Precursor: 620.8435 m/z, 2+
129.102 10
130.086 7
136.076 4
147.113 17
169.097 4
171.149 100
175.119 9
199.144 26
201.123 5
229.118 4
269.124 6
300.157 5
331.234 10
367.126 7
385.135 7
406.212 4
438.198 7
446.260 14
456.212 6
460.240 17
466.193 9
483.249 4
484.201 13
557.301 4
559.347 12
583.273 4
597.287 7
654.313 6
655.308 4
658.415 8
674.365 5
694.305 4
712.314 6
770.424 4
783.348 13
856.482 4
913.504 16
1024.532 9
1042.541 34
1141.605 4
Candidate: VVEGT[-18.0106]DVIDAIK 0.55; else VVEGTD[-18.0106]VIDAIK 0.35
The fragments leave the site open.
Species: Cupriavidus metallidurans; Precursor neutral mass: 1239.672 Da
Explained peaks, taking the likeliest candidate:
- y1-H2O, 129.102
- y1-NH3, 130.086
- y1, 147.113
- a2, 171.149
- b2, 199.144
- internal VE-CO, 201.123
- internal VE, 229.118
- internal IDA, 300.157
- y3, 331.234
- internal EGT[-18.0106]D, 385.135
- y4, 446.260
- y5, 559.347
- b6, 583.273
- y6, 658.415
- y8, 856.482
- y9, 913.504
- y10-H2O, 1024.532
- y10, 1042.541
- y11, 1141.605

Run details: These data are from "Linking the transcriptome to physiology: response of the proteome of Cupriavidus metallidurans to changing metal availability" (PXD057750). The sample under study is from Cupriavidus metallidurans CH34. Sample details: medium: Tris-buffered mineral salt medium with sodium gluconate. Proteolysis: trypsin. Instrument = Orbitrap Exploris 480; fragmentation = HCD.